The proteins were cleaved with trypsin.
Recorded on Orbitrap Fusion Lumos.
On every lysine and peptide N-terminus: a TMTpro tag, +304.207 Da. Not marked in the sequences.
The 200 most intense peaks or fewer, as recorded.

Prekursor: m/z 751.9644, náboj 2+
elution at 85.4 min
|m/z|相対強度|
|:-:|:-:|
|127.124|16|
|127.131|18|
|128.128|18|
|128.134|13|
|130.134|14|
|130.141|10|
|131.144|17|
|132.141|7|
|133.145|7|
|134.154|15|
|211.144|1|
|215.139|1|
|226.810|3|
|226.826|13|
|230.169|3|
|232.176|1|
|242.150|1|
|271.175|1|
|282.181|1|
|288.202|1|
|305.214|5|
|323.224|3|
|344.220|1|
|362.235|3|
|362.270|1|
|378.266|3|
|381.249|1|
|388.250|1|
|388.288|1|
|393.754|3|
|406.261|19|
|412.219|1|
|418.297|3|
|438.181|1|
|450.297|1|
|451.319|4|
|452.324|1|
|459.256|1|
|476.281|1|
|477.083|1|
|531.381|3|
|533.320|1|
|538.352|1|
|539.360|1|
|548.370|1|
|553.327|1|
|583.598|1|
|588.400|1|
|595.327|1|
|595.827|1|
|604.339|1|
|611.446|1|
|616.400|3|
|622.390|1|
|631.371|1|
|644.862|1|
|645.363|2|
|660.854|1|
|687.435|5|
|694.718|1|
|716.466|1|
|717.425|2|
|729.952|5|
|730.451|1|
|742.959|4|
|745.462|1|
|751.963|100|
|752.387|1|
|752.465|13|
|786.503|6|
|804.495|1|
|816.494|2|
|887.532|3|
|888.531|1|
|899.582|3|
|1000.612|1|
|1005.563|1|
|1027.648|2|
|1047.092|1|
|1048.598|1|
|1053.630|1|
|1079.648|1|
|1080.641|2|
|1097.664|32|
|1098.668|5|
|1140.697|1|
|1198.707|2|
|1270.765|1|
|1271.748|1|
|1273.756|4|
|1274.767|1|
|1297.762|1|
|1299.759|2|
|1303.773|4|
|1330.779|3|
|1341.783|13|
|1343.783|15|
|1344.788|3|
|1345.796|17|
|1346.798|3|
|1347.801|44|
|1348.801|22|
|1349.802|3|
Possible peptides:
  TPLAVLQSTLR 99%
Molecular formula: C61[13C]7H120N16[15N]2O19; Intensity explained: 63%; Backbone bonds with an ion: 8 of 10; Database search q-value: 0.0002; Precursor neutral mass: 1501.914 Da; Order taken from the database: S8-T9, L10-R11
Interpreted peaks: 127.124 -> reporter | 127.131 -> reporter | 128.128 -> reporter | 128.134 -> reporter | 130.134 -> reporter | 130.141 -> reporter | 131.144 -> reporter | 132.141 -> reporter | 133.145 -> reporter | 134.154 -> reporter | 271.175 -> y2-NH3+ | 282.181 -> PLA internal | 288.202 -> y2+ | 305.214 -> tag ion | 378.266 -> a1+ | 381.249 -> PLAV internal | 406.261 -> b1+ | 459.256 -> y4-NH3+ | 476.281 -> y4+ | 588.400 -> a3+ | 604.339 -> y5+ | 616.400 -> b3+ | 622.390 -> PLAVLQ internal | 687.435 -> b4+ | 717.425 -> y6+ | 742.959 -> precursor-H2O++ | 751.963 -> precursor++ | 752.465 -> precursor++ 13C | 786.503 -> b5+ | 816.494 -> y7+ | 887.532 -> y8+ | 888.531 -> y8+ 13C | 899.582 -> b6+ | 1000.612 -> y9+ | 1027.648 -> b7+ | 1079.648 -> y10-H2O+ | 1080.641 -> y10-NH3+ | 1097.664 -> y10+ | 1098.668 -> y10+ 13C | 1198.707 -> b9-NH3+